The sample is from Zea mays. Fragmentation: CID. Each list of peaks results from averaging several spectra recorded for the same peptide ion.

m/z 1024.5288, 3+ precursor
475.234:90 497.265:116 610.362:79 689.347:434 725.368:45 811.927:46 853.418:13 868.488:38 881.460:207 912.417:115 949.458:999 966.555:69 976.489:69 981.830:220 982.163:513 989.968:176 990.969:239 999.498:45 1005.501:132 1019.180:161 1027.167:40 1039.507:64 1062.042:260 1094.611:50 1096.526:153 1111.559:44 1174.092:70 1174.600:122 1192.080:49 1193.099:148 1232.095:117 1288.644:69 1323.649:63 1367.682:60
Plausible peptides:
#1 GAPLSALDGVLVGVKDEIDC[Carbamidomethyl]LPYPTTGGTR [0.90]
Theoretical neutral mass: 3070.5645 Da; Matched intensity: 71%; Bonds covered: 10 of 29; Residues the ladder does not order: G1-A2, P3-S5, L7-D8, G9-V10, G13-C20, P22-Y23, P24-R30
Peaks accounted for:
- y9++, 475.234
- b6, 497.265
- y7, 689.347
- b8, 725.368
- b10, 881.460
- y9, 949.458
- y28+++, 981.830
- y28+++ iso1, 982.163
- y18++, 989.968
- b20++, 1005.501
- y19++, 1039.507
- b21++, 1062.042
- y22++, 1174.092
- y22++ iso1, 1174.600
- b24-NH3++, 1232.095
- y25++, 1323.649